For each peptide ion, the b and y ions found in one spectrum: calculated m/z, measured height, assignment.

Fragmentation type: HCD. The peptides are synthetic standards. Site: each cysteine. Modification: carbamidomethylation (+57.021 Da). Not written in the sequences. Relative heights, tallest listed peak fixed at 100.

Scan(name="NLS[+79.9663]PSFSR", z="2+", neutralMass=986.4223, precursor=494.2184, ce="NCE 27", peakList={
    175.119: (7, "y1"),
    228.134: (21, "b2"),
    262.151: (4, "y2"),
    297.156: (36, "y5^2"),
    395.133: (15, "b3"),
    409.219: (14, "y3"),
    496.251: (10, "y4"),
    593.304: (100, "y5"),
    760.303: (28, "y6")
})

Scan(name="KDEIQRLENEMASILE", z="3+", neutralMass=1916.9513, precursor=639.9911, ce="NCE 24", peakList={
    148.060: (53, "y1"),
    261.145: (53, "y2"),
    374.229: (2, "y3"),
    628.318: (3, "b10^2"),
    693.838: (5, "b11^2"),
    729.356: (12, "b12^2"),
    772.872: (54, "b13^2"),
    829.414: (100, "b14^2"),
    885.956: (45, "b15^2")
})

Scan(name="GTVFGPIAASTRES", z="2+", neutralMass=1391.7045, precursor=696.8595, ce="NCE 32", peakList={
    159.076: (6, "b2"),
    258.145: (12, "b3"),
    391.194: (3, "y3"),
    405.213: (2, "b4"),
    462.235: (2, "b5"),
    466.246: (26, "y9^2"),
    492.241: (6, "y4"),
    494.757: (4, "y10^2"),
    568.291: (3, "y11^2"),
    579.273: (24, "y5"),
    650.310: (46, "y6"),
    668.349: (1, "y13^2"),
    721.348: (66, "y7"),
    834.432: (12, "y8"),
    901.478: (2, "b10"),
    931.484: (85, "y9"),
    988.506: (100, "y10"),
    1135.574: (41, "y11"),
    1234.643: (2, "y12")
})

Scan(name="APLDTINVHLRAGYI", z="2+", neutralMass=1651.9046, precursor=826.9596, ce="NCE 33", peakList={
    169.097: (41, "b2"),
    282.181: (15, "b3"),
    397.208: (24, "b4"),
    498.256: (17, "b5"),
    521.793: (7, "y9^2"),
    578.335: (7, "y10^2"),
    579.325: (39, "y5"),
    611.340: (8, "b6"),
    615.851: (8, "b11^2"),
    628.859: (14, "y11^2"),
    686.373: (14, "y12^2"),
    692.409: (33, "y6"),
    725.383: (12, "b7"),
    761.412: (6, "b14^2"),
    791.441: (38, "y14^2"),
    824.451: (7, "b8"),
    829.468: (81, "y7"),
    928.536: (38, "y8"),
    1042.579: (100, "y9"),
    1074.594: (7, "b10"),
    1155.663: (32, "y10"),
    1256.711: (39, "y11"),
    1371.738: (44, "y12"),
    1484.822: (23, "y13")
})

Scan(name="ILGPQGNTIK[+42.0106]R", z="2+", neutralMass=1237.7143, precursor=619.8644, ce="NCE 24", peakList={
    175.119: (5, "y1"),
    227.175: (11, "b2"),
    284.197: (4, "b3"),
    345.224: (4, "y2"),
    429.743: (1, "y7^2"),
    458.309: (1, "y3"),
    478.270: (37, "y8^2"),
    506.780: (100, "y9^2"),
    509.308: (3, "b5"),
    559.356: (5, "y4"),
    563.322: (23, "y10^2"),
    673.399: (3, "y5"),
    730.421: (16, "y6"),
    858.479: (4, "y7"),
    955.532: (6, "y8"),
    1012.553: (32, "y9"),
    1064.610: (1, "b10")
})

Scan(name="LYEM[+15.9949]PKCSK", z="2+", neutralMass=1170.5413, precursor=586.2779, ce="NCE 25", peakList={
    277.155: (67, "b2"),
    406.197: (33, "b3"),
    448.204: (67, "y7^2"),
    529.736: (67, "y8^2"),
    619.323: (67, "y5"),
    895.401: (100, "y7")
})

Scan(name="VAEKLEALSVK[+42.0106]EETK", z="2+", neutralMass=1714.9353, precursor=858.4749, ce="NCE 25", peakList={
    147.113: (7, "y1"),
    171.113: (14, "b2"),
    248.160: (16, "y2"),
    300.155: (16, "b3"),
    377.203: (9, "y3"),
    428.250: (26, "b4"),
    506.246: (16, "y4"),
    541.334: (54, "b5"),
    670.377: (45, "b6"),
    676.351: (33, "y5"),
    708.901: (52, "y12^2"),
    741.414: (34, "b7"),
    773.422: (49, "y13^2"),
    775.420: (20, "y6"),
    785.422: (8, "b14^2"),
    808.941: (16, "y14^2"),
    854.498: (65, "b8"),
    862.452: (93, "y7"),
    941.530: (13, "b9"),
    975.536: (52, "y8"),
    1040.599: (14, "b10"),
    1046.573: (68, "y9"),
    1175.615: (100, "y10"),
    1210.704: (13, "b11"),
    1288.699: (76, "y11"),
    1339.747: (8, "b12"),
    1416.794: (7, "y12"),
    1468.789: (12, "b13"),
    1569.837: (3, "b14")
})

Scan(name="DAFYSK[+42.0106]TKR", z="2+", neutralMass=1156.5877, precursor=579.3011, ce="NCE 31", peakList={
    175.119: (15, "y1"),
    187.071: (24, "b2"),
    287.687: (1, "y4^2"),
    303.214: (4, "y2"),
    331.203: (9, "y5^2"),
    334.140: (28, "b3"),
    404.262: (11, "y3"),
    412.735: (37, "y6^2"),
    486.269: (60, "y7^2"),
    497.203: (1, "b4"),
    521.788: (19, "y8^2"),
    574.367: (18, "y4"),
    661.399: (96, "y5"),
    824.462: (100, "y6"),
    971.531: (31, "y7")
})

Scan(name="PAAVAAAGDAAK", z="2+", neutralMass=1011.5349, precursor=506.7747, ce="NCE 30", peakList={
    147.113: (8, "y1"),
    169.097: (66, "b2"),
    218.150: (5, "y2"),
    240.134: (87, "b3"),
    289.187: (11, "y3"),
    339.203: (38, "b4"),
    410.240: (12, "b5"),
    461.235: (13, "y5"),
    481.277: (8, "b6"),
    532.273: (20, "y6"),
    603.310: (46, "y7"),
    674.347: (100, "y8"),
    773.415: (43, "y9"),
    844.452: (83, "y10"),
    915.489: (37, "y11")
})

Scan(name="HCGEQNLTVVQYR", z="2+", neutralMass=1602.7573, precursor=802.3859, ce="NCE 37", peakList={
    175.119: (28, "y1"),
    298.097: (84, "b2"),
    338.182: (15, "y2"),
    466.241: (16, "y3"),
    484.161: (8, "b4"),
    565.309: (23, "y4"),
    612.219: (8, "b5"),
    664.378: (20, "y5"),
    726.262: (7, "b6"),
    765.425: (44, "y6"),
    839.346: (8, "b7"),
    878.509: (22, "y7"),
    940.394: (6, "b8"),
    992.552: (32, "y8"),
    1120.611: (29, "y9"),
    1249.654: (10, "y10"),
    1306.675: (100, "y11"),
    1466.706: (75, "y12")
})

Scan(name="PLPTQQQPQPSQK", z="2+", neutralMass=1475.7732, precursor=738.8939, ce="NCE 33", peakList={
    147.113: (16, "y1"),
    211.144: (27, "b2"),
    275.171: (9, "y2"),
    362.203: (7, "y3"),
    459.256: (92, "y4"),
    534.775: (4, "y9^2"),
    537.303: (4, "b5"),
    585.299: (3, "y10^2"),
    633.826: (100, "y11^2"),
    665.362: (3, "b6"),
    684.367: (84, "y6"),
    690.367: (14, "y12^2"),
    793.420: (9, "b7"),
    812.426: (6, "y7"),
    940.485: (13, "y8"),
    1018.532: (7, "b9"),
    1068.543: (10, "y9"),
    1169.591: (10, "y10"),
    1266.644: (42, "y11")
})

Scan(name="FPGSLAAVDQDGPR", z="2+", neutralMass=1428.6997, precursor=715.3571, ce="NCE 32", peakList={
    175.119: (13, "y1"),
    245.128: (11, "b2"),
    272.172: (2, "y2"),
    302.150: (12, "b3"),
    329.193: (75, "y3"),
    389.182: (13, "b4"),
    444.220: (2, "y4"),
    502.266: (7, "b5"),
    572.279: (29, "y5"),
    573.303: (9, "b6"),
    641.823: (52, "y13^2"),
    644.340: (5, "b7"),
    687.306: (34, "y6"),
    743.409: (3, "b8"),
    786.374: (41, "y7"),
    857.411: (77, "y8"),
    858.436: (15, "b9"),
    928.448: (100, "y9"),
    1041.532: (32, "y10"),
    1101.521: (4, "b11"),
    1128.564: (20, "y11"),
    1185.586: (57, "y12"),
    1282.639: (7, "y13")
})

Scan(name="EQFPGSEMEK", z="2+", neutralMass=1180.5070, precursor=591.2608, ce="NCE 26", peakList={
    147.113: (4, "y1"),
    258.108: (24, "b2"),
    276.155: (2, "y2"),
    389.176: (40, "y7^2"),
    405.177: (6, "b3"),
    407.196: (3, "y3"),
    462.710: (17, "y8^2"),
    536.238: (2, "y4"),
    623.271: (3, "y5"),
    680.292: (15, "y6"),
    777.345: (100, "y7"),
    924.413: (32, "y8")
})